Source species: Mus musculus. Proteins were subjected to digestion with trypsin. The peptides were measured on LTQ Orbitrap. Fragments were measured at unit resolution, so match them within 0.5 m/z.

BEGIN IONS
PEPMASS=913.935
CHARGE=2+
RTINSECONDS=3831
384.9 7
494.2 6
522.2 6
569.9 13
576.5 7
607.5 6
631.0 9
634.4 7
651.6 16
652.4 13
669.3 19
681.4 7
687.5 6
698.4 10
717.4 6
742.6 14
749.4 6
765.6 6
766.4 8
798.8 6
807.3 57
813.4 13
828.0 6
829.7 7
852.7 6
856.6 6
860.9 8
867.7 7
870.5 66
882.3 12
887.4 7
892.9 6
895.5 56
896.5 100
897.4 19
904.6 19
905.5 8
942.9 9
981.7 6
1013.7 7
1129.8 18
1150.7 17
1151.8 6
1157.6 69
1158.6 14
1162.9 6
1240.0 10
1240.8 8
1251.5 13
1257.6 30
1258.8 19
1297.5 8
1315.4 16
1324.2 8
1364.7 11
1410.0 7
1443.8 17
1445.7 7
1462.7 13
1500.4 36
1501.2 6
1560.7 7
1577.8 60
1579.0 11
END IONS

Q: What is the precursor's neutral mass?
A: It is 1825.855 Da, since (m/z − 1.00728) × 2 gives that value.

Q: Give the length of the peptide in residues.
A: 16 amino acid residues.

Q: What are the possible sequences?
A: NVLGWQDANSTEFDPK[+6.0201]
Confidence in the match: very strong, 99%

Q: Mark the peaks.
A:
494.2 → y4-H2O
681.4 → b6-NH3
698.4 → b6
742.6 → y6
807.3 → y14^2
813.4 → b7
856.6 → a8
981.7 → b9-NH3
1129.8 → y10
1257.6 → y11
1297.5 → b12-H2O
1315.4 → b12
1443.8 → y12
1445.7 → b13-NH3
1462.7 → b13
1500.4 → y13
1560.7 → b14-NH3
1577.8 → b14